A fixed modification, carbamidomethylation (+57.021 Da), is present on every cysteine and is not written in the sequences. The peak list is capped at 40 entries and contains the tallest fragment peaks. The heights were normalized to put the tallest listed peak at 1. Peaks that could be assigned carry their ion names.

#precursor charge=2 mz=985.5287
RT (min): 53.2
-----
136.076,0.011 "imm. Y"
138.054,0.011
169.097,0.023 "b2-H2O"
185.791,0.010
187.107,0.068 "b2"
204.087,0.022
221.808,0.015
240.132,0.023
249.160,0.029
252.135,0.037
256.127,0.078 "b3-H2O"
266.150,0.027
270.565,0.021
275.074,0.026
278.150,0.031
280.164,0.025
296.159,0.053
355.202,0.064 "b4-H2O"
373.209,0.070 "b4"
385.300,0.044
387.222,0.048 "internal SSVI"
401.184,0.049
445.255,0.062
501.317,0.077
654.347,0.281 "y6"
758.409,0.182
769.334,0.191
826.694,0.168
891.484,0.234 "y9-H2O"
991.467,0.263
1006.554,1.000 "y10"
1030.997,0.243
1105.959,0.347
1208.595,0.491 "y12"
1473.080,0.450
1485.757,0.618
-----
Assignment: VSSVIYLDSPVGVGLSYSK (highly likely)
Calculated monoisotopic mass: 1969.0408 Da
Error: +1.0 ppm
Cleavages seen: 5 of 18
Precursor neutral mass: 1969.043 Da
Order taken from the database: V1-S2, S3-V4, I5-L7, D8-S9, P10-V13, G14-K19

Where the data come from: Digested with trypsin. Measurements were performed with Q Exactive as the instrument.